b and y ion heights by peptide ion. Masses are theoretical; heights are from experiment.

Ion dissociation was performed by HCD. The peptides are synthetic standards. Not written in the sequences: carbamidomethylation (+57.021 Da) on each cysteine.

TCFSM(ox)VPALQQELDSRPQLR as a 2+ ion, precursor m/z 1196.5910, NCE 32
175.12 | 23.1% = y1;
262.09 | 11.0% = b2;
288.20 | 4.8% = y2;
513.31 | 32.0% = y4;
643.22 | 5.7% = b5;
742.29 | 4.4% = b6;
756.45 | 100.0% = y6;
825.95 | 26.8% = y14²⁺;
871.47 | 4.6% = y7;
875.48 | 10.1% = y15²⁺;
984.56 | 6.4% = y8;
1650.89 | 8.7% = y14

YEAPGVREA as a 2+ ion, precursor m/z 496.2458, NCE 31
293.11 | 63.1% = b2;
314.67 | 46.5% = y6²⁺;
350.19 | 3.9% = y7²⁺;
364.15 | 5.6% = b3;
474.27 | 2.8% = y4;
531.29 | 20.0% = y5;
628.34 | 100.0% = y6;
699.38 | 69.9% = y7;
828.42 | 13.3% = y8

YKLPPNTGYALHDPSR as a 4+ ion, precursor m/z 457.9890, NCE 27
175.12 | 14.8% = y1;
180.11 | 5.4% = y3²⁺;
251.65 | 3.1% = b4²⁺;
292.17 | 28.9% = b2;
300.18 | 5.1% = b5²⁺;
306.15 | 34.8% = y5²⁺;
320.16 | 3.0% = y8³⁺;
357.20 | 3.1% = b6²⁺;
359.20 | 100.0% = y3;
362.69 | 16.1% = y6²⁺;
372.85 | 4.6% = y10³⁺;
398.21 | 44.1% = y7²⁺;
405.25 | 26.8% = b3;
443.22 | 9.0% = y12³⁺;
474.23 | 48.7% = y4;
475.57 | 54.9% = y13³⁺;
479.74 | 37.8% = y8²⁺;
502.30 | 29.7% = b4;
508.25 | 76.9% = y9²⁺;
555.96 | 3.9% = y15³⁺;
558.78 | 65.4% = y10²⁺;
599.36 | 4.4% = b5;
611.29 | 37.0% = y5;
615.80 | 20.0% = y11²⁺;
664.32 | 21.1% = y12²⁺;
712.85 | 12.3% = y13²⁺;
713.40 | 10.8% = b6;
724.37 | 14.1% = y6;
795.41 | 15.3% = y7;
958.47 | 2.5% = y8;
1015.50 | 5.6% = y9

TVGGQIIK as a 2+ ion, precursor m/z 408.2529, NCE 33
147.11 | 15.6% = y1;
201.12 | 22.1% = b2;
258.14 | 2.5% = b3;
260.20 | 19.0% = y2;
373.28 | 7.7% = y3;
558.36 | 4.5% = y5;
615.38 | 100.0% = y6;
714.45 | 7.3% = y7

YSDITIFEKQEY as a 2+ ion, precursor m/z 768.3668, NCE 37
182.08 | 33.1% = y1;
251.10 | 27.9% = b2;
311.12 | 1.1% = y2;
366.13 | 100.0% = b3;
439.18 | 7.8% = y3;
479.21 | 5.8% = b4;
567.28 | 33.7% = y4;
580.26 | 8.8% = b5;
693.35 | 1.3% = b6;
696.32 | 9.5% = y5;
843.39 | 12.5% = y6;
956.47 | 2.5% = y7;
1057.52 | 3.4% = y8;
1225.61 | 1.5% = b10

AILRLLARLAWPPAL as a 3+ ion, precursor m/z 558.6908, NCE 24
132.10 | 19.8% = y1;
185.13 | 1.1% = b2;
203.14 | 0.4% = y2;
300.19 | 4.3% = y3;
340.74 | 0.3% = b6²⁺;
397.24 | 19.6% = y4;
546.37 | 5.4% = b10²⁺;
639.41 | 100.0% = b11²⁺;
687.94 | 7.4% = b12²⁺;
688.93 | 1.4% = y12²⁺;
745.47 | 0.7% = y13²⁺;
771.99 | 92.3% = b14²⁺

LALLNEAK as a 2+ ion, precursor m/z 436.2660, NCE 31
147.11 | 10.8% = y1;
185.13 | 67.2% = b2;
218.15 | 20.7% = y2;
298.21 | 11.4% = b3;
344.21 | 4.9% = y6²⁺;
347.19 | 9.8% = y3;
461.24 | 47.3% = y4;
574.32 | 60.4% = y5;
687.40 | 100.0% = y6;
758.44 | 60.8% = y7

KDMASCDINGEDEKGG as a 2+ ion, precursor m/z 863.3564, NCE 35
133.06 | 3.3% = y2;
244.13 | 60.0% = b2;
261.16 | 100.0% = y3;
375.17 | 33.8% = b3;
390.20 | 44.5% = y4;
446.21 | 37.2% = b4;
505.23 | 30.5% = y5;
533.24 | 17.9% = b5;
546.73 | 4.9% = b10²⁺;
634.27 | 8.6% = y6;
691.29 | 32.5% = y7;
693.27 | 18.8% = b6;
805.33 | 40.2% = y8;
808.30 | 75.8% = b7;
825.84 | 9.9% = b15²⁺;
918.42 | 22.9% = y9;
921.38 | 45.6% = b8;
1033.44 | 13.0% = y10;
1035.42 | 22.6% = b9;
1092.44 | 7.6% = b10;
1193.47 | 17.5% = y11;
1221.49 | 12.7% = b11;
1280.51 | 21.9% = y12;
1336.51 | 25.2% = b12;
1351.54 | 12.9% = y13;
1465.56 | 6.2% = b13;
1482.58 | 3.9% = y14

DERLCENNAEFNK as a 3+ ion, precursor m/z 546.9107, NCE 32
147.11 | 27.1% = y1;
204.62 | 1.5% = y3²⁺;
245.08 | 15.9% = b2;
261.16 | 65.6% = y2;
304.66 | 2.2% = y5²⁺;
337.65 | 9.5% = b5²⁺;
361.68 | 1.8% = y6²⁺;
401.18 | 62.9% = b3;
402.17 | 17.9% = b6²⁺;
408.22 | 92.8% = y3;
459.19 | 10.0% = b7²⁺;
514.26 | 75.6% = b4;
516.21 | 22.7% = b8²⁺;
537.27 | 100.0% = y4;
551.73 | 21.4% = b9²⁺;
608.30 | 87.6% = y5;
674.29 | 75.2% = b5;
697.83 | 9.2% = y11²⁺;
722.35 | 45.6% = y6;
803.34 | 65.9% = b6;
836.39 | 19.8% = y7;
917.38 | 52.5% = b7;
965.43 | 7.3% = y8;
1031.42 | 13.8% = b8;
1102.46 | 2.6% = b9;
1231.50 | 2.6% = b10

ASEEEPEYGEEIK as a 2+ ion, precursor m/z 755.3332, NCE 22
147.11 | 3.6% = y1;
159.08 | 3.7% = b2;
260.20 | 2.7% = y2;
288.12 | 5.4% = b3;
389.24 | 2.6% = y3;
417.16 | 13.2% = b4;
482.73 | 6.7% = y8²⁺;
518.28 | 1.2% = y4;
546.20 | 39.3% = b5;
575.30 | 10.3% = y5;
611.78 | 1.1% = y10²⁺;
643.26 | 0.9% = b6;
676.30 | 8.4% = y11²⁺;
719.81 | 4.5% = y12²⁺;
738.37 | 6.1% = y6;
772.30 | 2.3% = b7;
867.41 | 2.5% = y7;
935.36 | 4.3% = b8;
964.46 | 100.0% = y8;
992.38 | 1.0% = b9;
1093.50 | 18.1% = y9;
1121.43 | 1.7% = b10;
1222.55 | 11.9% = y10;
1250.47 | 1.6% = b11;
1351.59 | 2.6% = y11;
1363.55 | 2.2% = b12

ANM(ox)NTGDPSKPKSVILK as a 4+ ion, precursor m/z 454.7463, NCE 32
147.11 | 19.9% = y1;
186.09 | 7.8% = b2;
260.20 | 12.8% = y2;
333.12 | 7.2% = b3;
366.24 | 52.1% = y10³⁺;
373.28 | 7.9% = y3;
392.77 | 8.2% = y7²⁺;
404.58 | 2.0% = y11³⁺;
447.17 | 6.1% = b4;
456.82 | 9.1% = y8²⁺;
472.35 | 2.0% = y4;
500.33 | 16.3% = y9²⁺;
544.30 | 2.9% = y15³⁺;
548.21 | 3.3% = b5;
548.86 | 100.0% = y10²⁺;
559.38 | 7.1% = y5;
605.23 | 2.2% = b6;
606.37 | 8.9% = y11²⁺;
634.88 | 15.9% = y12²⁺;
685.41 | 5.2% = y13²⁺;
687.48 | 1.9% = y6;
742.43 | 3.9% = y14²⁺;
784.53 | 37.5% = y7;
912.62 | 2.6% = y8;
999.66 | 3.1% = y9;
1096.71 | 1.5% = y10

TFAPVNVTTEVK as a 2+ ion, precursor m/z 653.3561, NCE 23
147.11 | 1.7% = y1;
246.18 | 2.9% = y2;
249.12 | 54.5% = b2;
320.16 | 41.6% = b3;
375.22 | 0.5% = y3;
417.21 | 1.5% = b4;
476.27 | 1.8% = y4;
493.78 | 80.2% = y9²⁺;
516.28 | 1.4% = b5;
529.30 | 72.9% = y10²⁺;
577.32 | 4.6% = y5;
602.83 | 2.1% = y11²⁺;
630.32 | 0.6% = b6;
676.39 | 3.0% = y6;
729.39 | 1.4% = b7;
790.43 | 9.9% = y7;
830.44 | 0.5% = b8;
889.50 | 4.8% = y8;
986.55 | 100.0% = y9;
1057.59 | 52.5% = y10;
1060.53 | 0.8% = b10;
1159.60 | 0.9% = b11;
1204.66 | 0.5% = y11

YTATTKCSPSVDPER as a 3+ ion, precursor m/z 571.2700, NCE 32
175.12 | 12.3% = y1;
265.12 | 27.8% = b2;
304.16 | 1.1% = y2;
336.16 | 1.6% = b3;
400.20 | 16.3% = y7²⁺;
401.21 | 100.0% = y3;
437.20 | 1.1% = b4;
443.72 | 1.6% = y8²⁺;
516.24 | 19.8% = y4;
538.25 | 1.3% = b5;
587.78 | 9.8% = y10²⁺;
615.31 | 11.6% = y5;
638.30 | 13.2% = y11²⁺;
688.83 | 20.1% = y12²⁺;
702.34 | 18.7% = y6;
724.35 | 57.0% = y13²⁺;
774.87 | 29.9% = y14²⁺;
799.39 | 37.4% = y7;
826.38 | 2.5% = b7;
886.43 | 21.7% = y8;
913.41 | 5.1% = b8;
1046.46 | 30.4% = y9;
1097.49 | 1.6% = b10;
1174.55 | 3.1% = y10;
1275.60 | 1.7% = y11